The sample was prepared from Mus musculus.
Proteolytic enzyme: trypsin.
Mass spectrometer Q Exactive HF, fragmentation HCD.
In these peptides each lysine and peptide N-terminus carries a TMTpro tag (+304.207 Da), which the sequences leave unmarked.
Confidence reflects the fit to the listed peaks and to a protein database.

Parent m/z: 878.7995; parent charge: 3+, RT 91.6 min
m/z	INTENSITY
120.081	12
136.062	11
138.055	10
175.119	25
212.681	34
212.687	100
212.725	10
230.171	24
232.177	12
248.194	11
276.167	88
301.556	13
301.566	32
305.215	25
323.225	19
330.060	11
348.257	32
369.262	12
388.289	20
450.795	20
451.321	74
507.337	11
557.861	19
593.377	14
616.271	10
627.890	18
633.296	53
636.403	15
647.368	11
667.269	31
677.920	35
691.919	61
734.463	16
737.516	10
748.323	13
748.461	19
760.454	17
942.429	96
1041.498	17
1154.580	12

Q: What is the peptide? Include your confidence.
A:
1. KYLTAS[Phospho]QLVPPDNQDTR - 99%

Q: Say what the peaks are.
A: 175.119: y1 | 276.167: y2 | 633.296: y5 | 748.323: y6 | 942.429: y8 | 1041.498: y9 | 1154.580: y10 | 737.516: b1 | 369.262: b1++ | 450.795: b2++ | 507.337: b3++ | 557.861: b4++ | 593.377: b5++ | 616.271: y5-NH3 | 627.890: b6-H3PO4++ | 691.919: b7-H3PO4++ | 748.461: b8-H3PO4++ | 667.269: internal PPDNQD | 305.215: cleaved tag

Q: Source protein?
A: Phosphatidylinositol 4-kinase alpha (Pi4ka, E9Q3L2), residues 1422 to 1438.

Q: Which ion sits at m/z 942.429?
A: At m/z 942.429: y8, corresponding to the last 8 residues (PPDNQDTR), charge 1+.

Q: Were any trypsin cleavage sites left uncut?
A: It contains 1, located after K1.